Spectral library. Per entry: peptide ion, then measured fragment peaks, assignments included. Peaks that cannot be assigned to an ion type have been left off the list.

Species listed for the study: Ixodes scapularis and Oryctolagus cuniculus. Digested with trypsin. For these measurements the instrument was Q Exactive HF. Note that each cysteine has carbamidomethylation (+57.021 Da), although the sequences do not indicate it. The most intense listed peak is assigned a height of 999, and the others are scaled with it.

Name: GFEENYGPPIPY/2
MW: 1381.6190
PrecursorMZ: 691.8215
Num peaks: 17
120.082 61 imm(F)
127.088 16 internal-GP-CO
136.077 56 imm(Y)
155.083 25 internal-GP
177.103 54 a2
182.082 20 y1
205.099 37 b2
241.083 13 internal-EE-H2O
252.136 48 internal-GPP
259.094 16 internal-EE
279.136 999 y2
308.199 42 internal-PPI
334.142 12 b3
365.220 52 internal-GPPI
586.328 46 y5
643.348 11 y6
723.266 13 b6-NH3
Chance of being right: 99%

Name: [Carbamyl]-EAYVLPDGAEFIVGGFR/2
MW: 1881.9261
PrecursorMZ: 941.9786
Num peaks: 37
136.077 193 imm(Y)
145.062 14 a1
173.057 156 b1
175.120 45 y1
183.150 11 internal-LP-CO
207.114 21 internal-AY-CO
211.145 12 internal-LP
213.088 12 internal-PD
213.162 12 internal-VL
216.098 14 a2
233.167 19 internal-FI-CO
235.109 48 internal-AY
235.144 38 internal-YV-CO
244.094 622 b2
261.160 13 internal-FI
263.140 25 internal-YV
270.109 17 internal-PDG
334.177 43 internal-AYV
379.164 238 a3
379.208 22 y3
389.145 20 b3-H2O
407.158 999 b3
436.232 83 y4
478.233 18 a4
506.228 399 b4
535.300 54 y5
617.257 13 internal-PDGAEF
632.822 47 y12++
648.387 15 y6
795.453 61 y7
924.510 22 y8
1052.562 195 y10
1167.589 45 y11
1247.624 23 y12-NH3
1264.642 599 y12
1377.727 145 y13
1476.791 23 y14
Chance of being right: 90%

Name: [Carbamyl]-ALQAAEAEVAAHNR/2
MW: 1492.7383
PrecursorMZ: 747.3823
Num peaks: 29
110.072 202 imm(H)
115.051 95 b1
172.109 145 internal-QA-CO
175.120 262 y1
200.104 205 internal-QA
200.141 113 a2
201.088 92 internal-AE
228.136 645 b2
242.152 575 internal-LQ
271.142 74 internal-QAA
289.164 196 y2
313.190 295 internal-LQA
339.169 72 b3-NH3
356.195 591 b3
384.226 107 internal-LQAA
410.205 119 b4-NH3
426.223 253 y3
427.232 999 b4
497.262 353 y4
498.272 398 b5
568.299 512 y5
627.315 127 b6
667.369 439 y6
796.413 417 y7
867.449 656 y8
996.494 480 y9
1067.531 596 y10
1138.568 518 y11
1266.621 71 y12
Chance of being right: 90%